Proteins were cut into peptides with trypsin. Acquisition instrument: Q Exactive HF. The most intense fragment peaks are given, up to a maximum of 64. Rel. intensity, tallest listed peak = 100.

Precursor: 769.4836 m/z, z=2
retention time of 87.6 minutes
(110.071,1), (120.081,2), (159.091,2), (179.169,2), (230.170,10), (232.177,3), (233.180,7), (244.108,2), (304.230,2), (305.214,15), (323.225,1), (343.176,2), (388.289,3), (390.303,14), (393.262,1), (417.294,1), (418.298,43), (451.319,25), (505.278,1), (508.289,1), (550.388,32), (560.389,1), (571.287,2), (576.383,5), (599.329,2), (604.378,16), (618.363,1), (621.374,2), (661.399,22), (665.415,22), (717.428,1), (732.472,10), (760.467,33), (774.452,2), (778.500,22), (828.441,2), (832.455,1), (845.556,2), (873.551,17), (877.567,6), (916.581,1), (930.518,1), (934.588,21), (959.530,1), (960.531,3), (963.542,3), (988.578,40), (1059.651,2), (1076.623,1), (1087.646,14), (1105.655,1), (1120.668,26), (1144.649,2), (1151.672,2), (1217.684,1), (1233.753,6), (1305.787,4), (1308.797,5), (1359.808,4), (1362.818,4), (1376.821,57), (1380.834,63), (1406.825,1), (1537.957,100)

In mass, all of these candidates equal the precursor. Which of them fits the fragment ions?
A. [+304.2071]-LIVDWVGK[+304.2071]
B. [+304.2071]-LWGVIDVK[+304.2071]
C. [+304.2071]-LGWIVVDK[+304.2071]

Pick B, [+304.2071]-LWGVIDVK[+304.2071]. b and y ions that find a matching peak: 4 for A, 14 for B and 8 for C.

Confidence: 0.99
Fragment assignments:
Imm-W	159.09
WG internal	244.11
whole tag	305.21
WGV internal	343.18
a1	390.30
b1	418.30
y1	451.32
y2	550.39
a2	576.38
b2	604.38
b3	661.40
y3	665.42
a4	732.47
b4	760.47
y4	778.50
a5	845.56
b5	873.55
y5	877.57
y6-H2O	916.58
y6	934.59
b6	988.58
a7	1059.65
b7	1087.65
y7	1120.67
p	1537.96